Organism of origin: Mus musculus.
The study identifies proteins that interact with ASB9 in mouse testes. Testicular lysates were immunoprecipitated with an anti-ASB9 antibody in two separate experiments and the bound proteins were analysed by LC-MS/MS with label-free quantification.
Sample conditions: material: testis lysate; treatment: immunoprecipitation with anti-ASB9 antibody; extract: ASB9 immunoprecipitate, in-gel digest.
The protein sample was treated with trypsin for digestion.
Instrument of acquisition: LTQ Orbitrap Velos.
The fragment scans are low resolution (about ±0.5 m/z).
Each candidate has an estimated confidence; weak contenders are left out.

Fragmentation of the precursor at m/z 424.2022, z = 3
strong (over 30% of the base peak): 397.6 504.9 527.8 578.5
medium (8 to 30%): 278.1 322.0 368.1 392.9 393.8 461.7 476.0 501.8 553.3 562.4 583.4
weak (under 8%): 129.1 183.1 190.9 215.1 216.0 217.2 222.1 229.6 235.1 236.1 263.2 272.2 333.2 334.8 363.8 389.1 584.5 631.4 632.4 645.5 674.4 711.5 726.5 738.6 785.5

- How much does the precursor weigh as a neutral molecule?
  The calculation (m/z − 1.00728) × 3 returns 1269.585 Da.

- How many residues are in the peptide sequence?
  Its length is 11 residues.

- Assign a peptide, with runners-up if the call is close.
  FDGPQHQQASR (high)

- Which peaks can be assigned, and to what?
  y(3): 333.2
y(6): 726.5
y(6) 2+: 363.8
y(9) 2+: 504.9
y(10) 2+: 562.4
b(2): 263.2
y(10)-H2O 2+: 553.3
a(2): 235.1

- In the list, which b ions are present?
  b2.